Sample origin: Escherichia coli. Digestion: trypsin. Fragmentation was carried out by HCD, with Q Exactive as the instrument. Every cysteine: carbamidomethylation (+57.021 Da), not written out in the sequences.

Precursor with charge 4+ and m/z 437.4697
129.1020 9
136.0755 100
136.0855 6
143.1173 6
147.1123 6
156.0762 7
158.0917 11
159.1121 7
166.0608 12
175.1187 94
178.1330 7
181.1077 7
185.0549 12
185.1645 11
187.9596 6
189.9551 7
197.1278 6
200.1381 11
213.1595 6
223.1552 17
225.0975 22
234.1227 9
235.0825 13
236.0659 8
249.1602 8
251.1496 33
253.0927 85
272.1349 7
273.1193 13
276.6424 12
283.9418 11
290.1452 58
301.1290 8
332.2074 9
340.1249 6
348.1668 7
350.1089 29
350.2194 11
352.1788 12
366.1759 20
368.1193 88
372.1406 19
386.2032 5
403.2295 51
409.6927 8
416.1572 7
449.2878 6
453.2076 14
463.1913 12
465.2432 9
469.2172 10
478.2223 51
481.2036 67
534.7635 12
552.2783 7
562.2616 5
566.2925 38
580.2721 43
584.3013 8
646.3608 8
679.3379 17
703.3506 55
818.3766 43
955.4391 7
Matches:
1. DDHLVVLHDHYLDR (0.98)
Modifications: none
Calculated mass: 1745.8485 Da
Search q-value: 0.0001
Protein's organism: Escherichia coli
Measured neutral mass: 1745.850 Da
Residues the ladder does not order: D1-H3
Annotation: y1 (175.1187), y2 (290.1452), y3 (403.2295), y4 (566.2925), y5 (703.3506), y5++ (352.1788), y6 (818.3766), y6++ (409.6927), y7 (955.4391), y7++ (478.2223), y8++ (534.7635), y9++ (584.3013), b3 (368.1193), b4 (481.2036), b5 (580.2721), b6 (679.3379), b8++ (465.2432), y1-NH3 (158.0917), y2-H2O (272.1349), y2-NH3 (273.1193), y3-NH3 (386.2032), y7-H2O++ (469.2172), b3-H2O (350.1089), b4-H2O (463.1913), b5-H2O (562.2616), a3 (340.1249), a4 (453.2076), a5 (552.2783), int LV-CO (185.1645), int LV (213.1595), int HL-CO (223.1552), int DH-CO (225.0975), int HL (251.1496), int DH (253.0927), int HY (301.1290), int HLV (350.2194), int DHL (366.1759), int DHY (416.1572), int HLVV (449.2878), Y immonium (136.0755)